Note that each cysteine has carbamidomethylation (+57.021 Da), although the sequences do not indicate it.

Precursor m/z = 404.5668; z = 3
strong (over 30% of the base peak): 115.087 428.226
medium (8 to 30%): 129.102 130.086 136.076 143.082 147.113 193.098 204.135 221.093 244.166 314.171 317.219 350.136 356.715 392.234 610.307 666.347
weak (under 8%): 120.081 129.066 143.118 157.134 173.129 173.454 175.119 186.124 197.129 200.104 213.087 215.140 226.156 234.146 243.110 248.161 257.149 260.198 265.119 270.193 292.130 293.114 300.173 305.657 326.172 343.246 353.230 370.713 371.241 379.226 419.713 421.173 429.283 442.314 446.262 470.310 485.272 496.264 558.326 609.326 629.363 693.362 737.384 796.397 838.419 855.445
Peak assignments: 147.113 y1 +K | 244.166 y2 +P | 257.149 b4++ | 314.171 b5++ +N | 370.713 b6++ +L | 855.445 b7 +D | 428.226 b7++ | 129.102 y1-H2O | 130.086 y1-NH3 | 226.156 y2-H2O | 496.264 b4-NH3 | 609.326 b5-H2O | 610.307 b5-NH3 | 305.657 b5-NH3++ | 838.419 b7-NH3 | 419.713 b7-NH3++ | 326.172 DIP internal
Best hit: RRAENLDIPK (confidence 99%)
Mods: none
Monoisotopic mass: 1210.6782 Da
Mass error: +0.3 ppm
Matched intensity: 42%
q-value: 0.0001
From protein: Uncharacterized protein (HMPREF0397_1329, D5RDP4)
Species: Fusobacterium nucleatum
Precursor neutral mass: 1210.679 Da
Order taken from the database: R1-E4

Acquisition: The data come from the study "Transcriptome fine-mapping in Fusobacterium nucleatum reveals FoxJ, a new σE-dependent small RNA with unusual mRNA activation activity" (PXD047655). This sample is of Fusobacterium nucleatum subsp. nucleatum ATCC 23726 origin. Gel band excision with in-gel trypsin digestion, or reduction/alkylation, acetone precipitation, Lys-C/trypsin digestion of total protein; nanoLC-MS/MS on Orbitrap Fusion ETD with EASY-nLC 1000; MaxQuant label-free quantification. Sample conditions: strain: ATCC 23726; material: cells; genome: NZ_CP028109.1. Peptides were produced with trypsin as the protease. Measured on Orbitrap Fusion (HCD).